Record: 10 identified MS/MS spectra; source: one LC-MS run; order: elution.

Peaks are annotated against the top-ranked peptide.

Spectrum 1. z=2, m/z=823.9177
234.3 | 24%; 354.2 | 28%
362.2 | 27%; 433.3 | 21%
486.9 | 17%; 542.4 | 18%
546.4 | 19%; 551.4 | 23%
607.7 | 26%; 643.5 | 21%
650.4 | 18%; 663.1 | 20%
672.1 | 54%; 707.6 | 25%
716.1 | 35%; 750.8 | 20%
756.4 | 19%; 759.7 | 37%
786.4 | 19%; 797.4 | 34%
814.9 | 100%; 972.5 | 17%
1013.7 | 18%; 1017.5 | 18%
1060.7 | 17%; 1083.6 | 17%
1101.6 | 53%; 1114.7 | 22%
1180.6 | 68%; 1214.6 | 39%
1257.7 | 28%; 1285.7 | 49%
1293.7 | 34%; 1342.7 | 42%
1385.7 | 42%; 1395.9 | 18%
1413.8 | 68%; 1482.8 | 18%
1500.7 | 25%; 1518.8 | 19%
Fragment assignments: 234.3 [y2 +SK]; 362.2 [y4 +GA]; 433.3 [y5 +A]; 546.4 [y6 +L]; 1017.5 [y9 +RWE]; 1180.6 [y10 +Y]; 1293.7 [y11 +I]; 716.1 [y12++ +H]; 759.7 [y13++ +S]; 354.2 [b3 +ESH]; 786.4 [b6 +IYR]; 972.5 [b7 +W]; 486.9 [b7++]; 1101.6 [b8 +E]; 551.4 [b8++]; 1214.6 [b9 +L]; 1285.7 [b10 +A]; 643.5 [b10++]; 1342.7 [b11 +G]; 672.1 [b11++]; 1413.8 [b12 +A]; 1500.7 [b13 +S]; 1083.6 [b8-H2O]; 1482.8 [b13-H2O]; 1257.7 [a10]; 814.9 [prec-H2O++]
Peptide call: ESHIYRWELAGASK [99%]
Chemical formula: C74H111N21O22
Calculated monoisotopic mass: 1645.8213 Da

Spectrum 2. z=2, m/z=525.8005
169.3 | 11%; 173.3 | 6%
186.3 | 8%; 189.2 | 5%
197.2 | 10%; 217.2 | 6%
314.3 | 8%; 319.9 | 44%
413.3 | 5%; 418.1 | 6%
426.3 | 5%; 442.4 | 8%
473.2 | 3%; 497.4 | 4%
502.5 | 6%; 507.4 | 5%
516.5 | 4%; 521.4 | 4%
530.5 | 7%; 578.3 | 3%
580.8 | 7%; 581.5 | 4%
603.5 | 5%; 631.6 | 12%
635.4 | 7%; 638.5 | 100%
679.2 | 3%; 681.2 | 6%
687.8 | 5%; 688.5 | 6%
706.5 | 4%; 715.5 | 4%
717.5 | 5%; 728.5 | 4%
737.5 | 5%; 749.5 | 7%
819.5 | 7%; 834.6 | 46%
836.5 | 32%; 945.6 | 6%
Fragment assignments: 442.4 [y4]; 638.5 [y6 +PV]; 319.9 [y6++]; 737.5 [y7 +V]; 834.6 [y8 +P]; 418.1 [y8++]; 217.2 [b2 +SE]; 314.3 [b3 +P]; 413.3 [b4 +V]; 945.6 [y9-H2O]; 189.2 [a2]
Peptide call: SEPVPVAVPR [90%]
Chemical formula: C47H79N13O14
Calculated monoisotopic mass: 1049.5869 Da

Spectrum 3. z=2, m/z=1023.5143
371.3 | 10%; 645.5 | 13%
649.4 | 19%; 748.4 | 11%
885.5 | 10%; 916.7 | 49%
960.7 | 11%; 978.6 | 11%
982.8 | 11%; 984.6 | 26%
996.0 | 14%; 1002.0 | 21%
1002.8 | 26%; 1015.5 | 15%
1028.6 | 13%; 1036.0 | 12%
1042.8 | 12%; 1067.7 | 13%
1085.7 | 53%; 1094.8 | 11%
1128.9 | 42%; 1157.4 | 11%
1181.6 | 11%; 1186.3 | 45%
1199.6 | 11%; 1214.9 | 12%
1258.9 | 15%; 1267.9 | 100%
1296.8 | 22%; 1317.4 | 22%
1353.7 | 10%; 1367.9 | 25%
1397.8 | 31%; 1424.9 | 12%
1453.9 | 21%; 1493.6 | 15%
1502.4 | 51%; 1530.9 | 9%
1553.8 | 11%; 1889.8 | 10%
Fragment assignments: 1015.5 [y11]; 1199.6 [y13 +IA]; 1397.8 [y15 +VV]; 916.7 [y18++ +RYD]; 371.3 [b3 +VDR]; 649.4 [b5 +YD]; 748.4 [b6 +V]; 960.7 [b8 +VI]; 1181.6 [y13-H2O]; 1296.8 [b13-NH3]; 1367.9 [b14-NH3]; 1424.9 [b15-NH3]
Peptide call: VDRYDVVIAGAGPAGAQC[+57.0215]AR [90%]
Chemical formula: C86H140N28O28S
Calculated monoisotopic mass: 2045.0113 Da

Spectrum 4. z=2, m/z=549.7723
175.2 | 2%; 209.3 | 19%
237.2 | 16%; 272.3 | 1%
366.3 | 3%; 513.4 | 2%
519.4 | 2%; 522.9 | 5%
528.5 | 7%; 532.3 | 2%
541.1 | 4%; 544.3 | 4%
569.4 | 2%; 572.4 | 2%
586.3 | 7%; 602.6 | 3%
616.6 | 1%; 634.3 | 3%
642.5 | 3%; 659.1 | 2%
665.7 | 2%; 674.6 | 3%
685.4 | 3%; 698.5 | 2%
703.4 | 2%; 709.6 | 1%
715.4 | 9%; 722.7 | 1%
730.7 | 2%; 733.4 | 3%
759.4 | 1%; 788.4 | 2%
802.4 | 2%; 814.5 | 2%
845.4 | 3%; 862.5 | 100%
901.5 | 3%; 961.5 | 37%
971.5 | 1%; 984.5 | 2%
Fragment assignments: 586.3 [y4]; 715.4 [y5 +E]; 862.5 [y6 +F]; 961.5 [y7 +V]; 237.2 [b2 +HV]; 845.4 [y6-NH3]; 366.3 [b3-H2O]; 209.3 [a2]
Peptide call: HVFEYTFR [99%]
Chemical formula: C53H71N13O13
Calculated monoisotopic mass: 1097.5294 Da

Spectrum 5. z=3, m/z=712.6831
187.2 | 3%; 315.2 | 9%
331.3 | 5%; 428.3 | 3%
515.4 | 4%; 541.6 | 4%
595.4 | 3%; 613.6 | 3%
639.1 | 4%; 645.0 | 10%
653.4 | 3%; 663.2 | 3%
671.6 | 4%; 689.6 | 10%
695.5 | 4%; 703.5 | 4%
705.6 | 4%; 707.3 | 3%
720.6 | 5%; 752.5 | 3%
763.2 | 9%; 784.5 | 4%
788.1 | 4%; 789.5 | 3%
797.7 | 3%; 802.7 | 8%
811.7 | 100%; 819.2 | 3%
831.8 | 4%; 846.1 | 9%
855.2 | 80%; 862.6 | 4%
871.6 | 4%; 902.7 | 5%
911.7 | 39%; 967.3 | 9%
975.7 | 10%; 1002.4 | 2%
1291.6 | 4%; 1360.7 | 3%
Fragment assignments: 331.3 [y2 +RR]; 689.6 [y13++]; 763.2 [y14++ +F]; 811.7 [y15++ +P]; 541.6 [y15+++]; 855.2 [y16++ +S]; 911.7 [y17++ +L]; 975.7 [y18++ +Q]; 187.2 [b2 +GE]; 315.2 [b3 +Q]; 515.4 [b5 +LS]; 1291.6 [b13]; 1360.7 [y13-NH3]; 802.7 [y15-H2O++]; 902.7 [y17-H2O++]; 645.0 [y18-H2O+++ or y18-NH3+++]; 846.1 [b17++ or y16-H2O++]
Peptide call: GEQLSPFSTGSVTGNEVDRR [99%]
Chemical formula: C88H142N28O34
Calculated monoisotopic mass: 2135.0243 Da

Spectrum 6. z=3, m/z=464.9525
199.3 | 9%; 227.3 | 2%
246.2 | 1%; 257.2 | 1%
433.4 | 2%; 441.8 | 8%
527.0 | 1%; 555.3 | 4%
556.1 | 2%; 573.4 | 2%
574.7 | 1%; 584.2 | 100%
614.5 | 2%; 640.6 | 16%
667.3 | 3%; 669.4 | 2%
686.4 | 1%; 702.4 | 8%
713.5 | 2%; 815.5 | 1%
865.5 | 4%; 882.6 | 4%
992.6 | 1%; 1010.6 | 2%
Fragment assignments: 686.4 [y7]; 882.6 [y9 +PV]; 441.8 [y9++]; 555.3 [y12++ +GGL]; 584.2 [y13++ +G]; 640.6 [y14++ +I]; 227.3 [b2 +II]; 865.5 [y9-NH3]; 199.3 [a2]
Peptide call: IIGGGLPVGALGGRR [90%]
Chemical formula: C61H109N21O16
Calculated monoisotopic mass: 1391.8361 Da

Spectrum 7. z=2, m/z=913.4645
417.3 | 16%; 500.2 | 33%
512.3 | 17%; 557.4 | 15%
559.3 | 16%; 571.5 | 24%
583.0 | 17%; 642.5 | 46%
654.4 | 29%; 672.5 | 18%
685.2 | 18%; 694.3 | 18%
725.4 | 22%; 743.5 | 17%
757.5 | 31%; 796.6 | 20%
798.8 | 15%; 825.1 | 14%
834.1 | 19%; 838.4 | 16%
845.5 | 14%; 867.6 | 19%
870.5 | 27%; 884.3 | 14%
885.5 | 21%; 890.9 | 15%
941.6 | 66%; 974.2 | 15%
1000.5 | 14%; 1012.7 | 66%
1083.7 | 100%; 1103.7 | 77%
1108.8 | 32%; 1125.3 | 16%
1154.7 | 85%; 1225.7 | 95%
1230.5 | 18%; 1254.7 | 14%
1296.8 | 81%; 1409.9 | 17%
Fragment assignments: 500.2 [y4]; 571.5 [y5 +A]; 642.5 [y6 +A]; 757.5 [y7 +D]; 870.5 [y8 +L]; 941.6 [y9 +A]; 1012.7 [y10 +A]; 1083.7 [y11 +A]; 1154.7 [y12 +A]; 1225.7 [y13 +A]; 1296.8 [y14 +A]; 1409.9 [y15 +L]; 798.8 [y17++ +AD]; 417.3 [b4]; 672.5 [b7 +LAA]; 743.5 [b8 +A]; 885.5 [b10 +AA]; 512.3 [b5-H2O]; 654.4 [b7-H2O]; 725.4 [b8-H2O]; 796.6 [b9-H2O]; 867.6 [b10-H2O]
Peptide call: TEADLAAAAAALDAAPLDR [99%]
Chemical formula: C77H128N22O29
Calculated monoisotopic mass: 1824.9218 Da

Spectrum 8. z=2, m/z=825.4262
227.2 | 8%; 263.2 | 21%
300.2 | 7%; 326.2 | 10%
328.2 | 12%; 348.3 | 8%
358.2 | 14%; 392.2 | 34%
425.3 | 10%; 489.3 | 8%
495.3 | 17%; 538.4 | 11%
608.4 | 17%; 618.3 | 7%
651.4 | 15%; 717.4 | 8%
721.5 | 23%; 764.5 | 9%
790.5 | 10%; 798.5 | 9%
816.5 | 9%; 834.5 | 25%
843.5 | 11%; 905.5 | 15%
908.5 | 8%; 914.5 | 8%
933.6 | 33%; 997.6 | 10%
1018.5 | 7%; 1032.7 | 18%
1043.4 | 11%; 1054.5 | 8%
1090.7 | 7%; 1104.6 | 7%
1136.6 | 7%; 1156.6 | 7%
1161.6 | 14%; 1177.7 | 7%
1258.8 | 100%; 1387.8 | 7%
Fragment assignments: 348.3 [y4]; 495.3 [y5 +F]; 608.4 [y6 +L]; 721.5 [y7 +L]; 834.5 [y8 +I]; 933.6 [y9 +V]; 1032.7 [y10 +V]; 1161.6 [y11 +E]; 1258.8 [y12 +P]; 1387.8 [y13 +E]; 263.2 [b2 +M[+15.9949]D]; 392.2 [b3 +E]; 489.3 [b4 +P]; 618.3 [b5 +E]; 717.4 [b6 +V]; 798.5 [b7-H2O]
Peptide call: M[+15.9949]DEPEVVILLFGSGK [99%]
Chemical formula: C74H120N16O24S
Calculated monoisotopic mass: 1648.8382 Da

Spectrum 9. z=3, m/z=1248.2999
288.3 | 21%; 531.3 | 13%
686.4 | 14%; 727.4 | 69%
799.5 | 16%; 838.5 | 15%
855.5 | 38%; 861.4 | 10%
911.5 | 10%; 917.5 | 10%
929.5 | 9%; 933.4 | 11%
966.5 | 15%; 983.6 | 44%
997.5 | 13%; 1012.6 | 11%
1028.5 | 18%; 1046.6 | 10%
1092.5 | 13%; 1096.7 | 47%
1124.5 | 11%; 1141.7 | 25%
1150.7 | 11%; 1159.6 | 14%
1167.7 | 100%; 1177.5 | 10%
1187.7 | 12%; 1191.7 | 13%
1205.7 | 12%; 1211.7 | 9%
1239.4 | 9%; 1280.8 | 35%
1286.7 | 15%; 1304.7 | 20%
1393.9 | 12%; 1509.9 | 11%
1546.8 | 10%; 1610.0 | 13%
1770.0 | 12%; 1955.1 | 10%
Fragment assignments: 288.3 [y2 +LR]; 531.3 [y5 +AGD]; 727.4 [y7 +PV]; 855.5 [y8 +Q]; 983.6 [y9 +Q]; 1096.7 [y10 +L]; 1167.7 [y11 +A]; 1280.8 [y12 +I]; 1393.9 [y13 +L]; 1610.0 [y15 +TD]; 1770.0 [y16 +C[+57.0215]]; 1955.1 [y18 +GQ]; 686.4 [b7]; 799.5 [b8 +I]; 1028.5 [b10 +ND]; 1141.7 [b11 +L]; 1304.7 [b12 +Y]; 1546.8 [b14 +LE]; 838.5 [y8-NH3]; 966.5 [y9-NH3]; 1150.7 [y11-NH3]; 1124.5 [b11-NH3]; 1286.7 [b12-H2O]
Peptide call: VITGDAEINDLYLELEGQC[+57.0215]TDLIALQQPVAGDLR [99%]
Chemical formula: C162H264N42O57S
Calculated monoisotopic mass: 3741.8771 Da

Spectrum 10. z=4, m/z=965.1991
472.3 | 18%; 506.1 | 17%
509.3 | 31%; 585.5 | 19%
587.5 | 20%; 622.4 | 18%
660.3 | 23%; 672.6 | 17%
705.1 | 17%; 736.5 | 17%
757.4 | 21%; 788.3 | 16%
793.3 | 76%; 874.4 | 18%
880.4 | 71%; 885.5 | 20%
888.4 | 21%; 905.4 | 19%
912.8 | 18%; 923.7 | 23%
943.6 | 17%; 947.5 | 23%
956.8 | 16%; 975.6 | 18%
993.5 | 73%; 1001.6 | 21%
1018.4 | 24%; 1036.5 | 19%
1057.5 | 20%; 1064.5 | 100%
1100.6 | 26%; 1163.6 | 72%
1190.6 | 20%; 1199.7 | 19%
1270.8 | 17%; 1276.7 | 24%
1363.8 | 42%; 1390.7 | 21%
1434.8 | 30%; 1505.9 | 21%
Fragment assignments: 509.3 [y4]; 622.4 [y5 +L]; 736.5 [y6 +N]; 793.3 [y7 +G]; 880.4 [y8 +S]; 993.5 [y9 +L]; 1064.5 [y10 +A]; 1163.6 [y11 +V]; 1276.7 [y12 +L]; 1363.8 [y13 +S]; 1434.8 [y14 +A]; 1505.9 [y15 +A]; 506.1 [b5]; 1036.5 [b10]; 905.4 [b9-H2O]; 1190.6 [b12-H2O]; 1390.7 [b14-H2O]; 1018.4 [b10-H2O or y20++]
Peptide call: DAMGMNMATIATEAVC[+57.0215]GVVEAETAASLVALSGNLC[+57.0215]SDK [90%]
Chemical formula: C157H265N43O59S5
Calculated monoisotopic mass: 3856.7661 Da

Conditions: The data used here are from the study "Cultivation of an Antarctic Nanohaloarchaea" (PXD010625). Sample details: run type: fraction series; organism: Candidatus Nanohaloarchaeum antarcticus with Halorubrum lacusprofundi (enrichment co-culture); material: cells (whole cell protein extract); extract: SDS-PAGE gel slice, in-gel trypsin digest; fraction: gel slice below 52 kDa. Digest: trypsin. Instrument used: Orbitrap Fusion Lumos. Fragment masses are of low resolution, good to about 0.5 m/z.